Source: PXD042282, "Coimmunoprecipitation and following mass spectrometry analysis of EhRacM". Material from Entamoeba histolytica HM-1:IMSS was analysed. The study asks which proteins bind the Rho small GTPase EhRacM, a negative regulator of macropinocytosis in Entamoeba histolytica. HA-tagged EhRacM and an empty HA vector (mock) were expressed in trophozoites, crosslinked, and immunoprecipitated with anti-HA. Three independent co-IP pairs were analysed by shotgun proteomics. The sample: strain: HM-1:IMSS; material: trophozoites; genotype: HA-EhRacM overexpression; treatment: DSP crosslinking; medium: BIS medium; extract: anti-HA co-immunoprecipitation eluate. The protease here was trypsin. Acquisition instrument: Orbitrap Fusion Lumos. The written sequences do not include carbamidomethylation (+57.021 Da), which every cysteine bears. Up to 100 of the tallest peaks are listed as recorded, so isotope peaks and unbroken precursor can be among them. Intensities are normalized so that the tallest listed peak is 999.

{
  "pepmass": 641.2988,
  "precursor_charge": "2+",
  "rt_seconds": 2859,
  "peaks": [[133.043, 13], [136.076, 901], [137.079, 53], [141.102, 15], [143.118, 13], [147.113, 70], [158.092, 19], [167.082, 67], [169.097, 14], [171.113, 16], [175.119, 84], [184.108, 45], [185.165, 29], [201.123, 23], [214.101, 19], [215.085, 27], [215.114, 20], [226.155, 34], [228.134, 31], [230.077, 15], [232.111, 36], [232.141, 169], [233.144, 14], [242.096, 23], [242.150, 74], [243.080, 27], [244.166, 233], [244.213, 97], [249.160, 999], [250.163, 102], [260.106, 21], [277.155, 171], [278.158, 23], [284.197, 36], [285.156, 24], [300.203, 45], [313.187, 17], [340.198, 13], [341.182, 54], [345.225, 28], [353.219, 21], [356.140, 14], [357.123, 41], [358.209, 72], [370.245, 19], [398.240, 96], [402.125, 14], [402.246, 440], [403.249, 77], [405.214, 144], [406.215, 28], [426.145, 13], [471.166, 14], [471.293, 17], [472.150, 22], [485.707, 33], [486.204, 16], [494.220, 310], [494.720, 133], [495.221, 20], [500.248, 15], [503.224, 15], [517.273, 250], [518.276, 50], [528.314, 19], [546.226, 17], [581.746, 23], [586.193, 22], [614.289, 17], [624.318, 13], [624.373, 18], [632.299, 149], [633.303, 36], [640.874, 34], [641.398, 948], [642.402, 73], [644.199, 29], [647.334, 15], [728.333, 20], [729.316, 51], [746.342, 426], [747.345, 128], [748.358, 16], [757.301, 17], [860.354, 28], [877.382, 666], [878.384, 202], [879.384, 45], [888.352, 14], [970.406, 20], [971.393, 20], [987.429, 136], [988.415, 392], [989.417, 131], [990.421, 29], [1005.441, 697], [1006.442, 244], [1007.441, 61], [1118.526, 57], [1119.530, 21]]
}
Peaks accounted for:
mz,ion
249.160,a2
136.076,Imm-Y
1005.441,y9
877.382,y8
402.246,y4
746.342,y7
988.415,y9-NH3
494.220,y9-H2O 2+
517.273,y5
1006.442,y9 iso1
878.384,y8 iso1
277.155,b2
232.141,y2
632.299,y6
405.214,b3
987.429,y9-H2O
494.720,y9-H2O 2+ iso1
989.417,y9-NH3 iso1
747.345,y7 iso1
250.163,a2 iso1
175.119,y1
403.249,y4 iso1
242.150,internal-IQ
1007.441,y9 iso2
1118.526,y10
137.079,Imm-Y iso1
729.316,y7-NH3
518.276,y5 iso1
879.384,y8 iso2
232.111,internal-QM-CO
633.303,y6 iso1
228.134,internal-GIG
990.421,y9-NH3 iso2
860.354,y8-NH3
406.215,b3 iso1
345.225,y3
278.158,b2 iso1
1119.530,y10 iso1
260.106,internal-QM
495.221,y9-H2O 2+ iso2
728.333,y7-H2O
215.114,y2-NH3
158.092,y1-NH3
614.289,y6-H2O
171.113,internal-GI
503.224,y9 2+
500.248,y5-NH3
230.077,internal-ND
233.144,y2 iso1
402.125,internal-NDDG
143.118,internal-GI-CO
Assignment: YIQMNDDGIGR (99%)
Theoretical neutral mass: 1280.5819 Da
Error: +0.9 ppm
Share of listed intensity explained: 75%
Cleavages seen: 10 of 10
Precursor neutral mass: 1280.583 Da
Stretches of unproven order: none